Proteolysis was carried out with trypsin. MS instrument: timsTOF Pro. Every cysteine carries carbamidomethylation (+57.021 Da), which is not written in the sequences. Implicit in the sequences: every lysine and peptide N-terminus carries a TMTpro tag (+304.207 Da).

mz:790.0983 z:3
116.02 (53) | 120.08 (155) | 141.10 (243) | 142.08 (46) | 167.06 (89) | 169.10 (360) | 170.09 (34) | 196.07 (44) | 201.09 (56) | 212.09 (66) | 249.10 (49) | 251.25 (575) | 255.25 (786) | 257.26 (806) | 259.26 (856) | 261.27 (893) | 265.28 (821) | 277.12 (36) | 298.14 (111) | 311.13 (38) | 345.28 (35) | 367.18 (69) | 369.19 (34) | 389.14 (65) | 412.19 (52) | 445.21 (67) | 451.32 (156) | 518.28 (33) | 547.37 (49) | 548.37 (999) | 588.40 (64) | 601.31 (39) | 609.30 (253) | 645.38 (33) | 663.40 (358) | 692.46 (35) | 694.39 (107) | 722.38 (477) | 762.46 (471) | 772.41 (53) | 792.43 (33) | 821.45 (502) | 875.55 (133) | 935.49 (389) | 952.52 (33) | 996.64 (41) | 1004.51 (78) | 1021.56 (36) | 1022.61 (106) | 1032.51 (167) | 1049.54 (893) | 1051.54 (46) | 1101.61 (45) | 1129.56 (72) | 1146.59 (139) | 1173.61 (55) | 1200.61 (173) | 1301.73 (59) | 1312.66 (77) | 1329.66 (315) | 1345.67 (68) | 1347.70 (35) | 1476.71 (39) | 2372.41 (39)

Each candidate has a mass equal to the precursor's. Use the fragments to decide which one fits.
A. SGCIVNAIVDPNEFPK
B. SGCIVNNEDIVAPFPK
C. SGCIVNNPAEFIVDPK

Pick C, SGCIVNNPAEFIVDPK.

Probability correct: 99%
Assigned peaks: 120.08: imm F, 141.10: int PA-CO, 169.10: int PA, 277.12: int EF, 298.14: int PAE, 445.21: int PAEF, 451.32: y1, 548.37: y2, 609.30: b3, 663.40: y3, 694.39: a4, 722.38: b4, 762.46: y4, 821.45: b5, 875.55: y5, 935.49: b6, 1022.61: y6, 1032.51: b7-NH3, 1049.54: b7, 1129.56: b8-NH3, 1146.59: b8, 1200.61: b9-NH3, 1301.73: y9-H2O, 1476.71: b11-NH3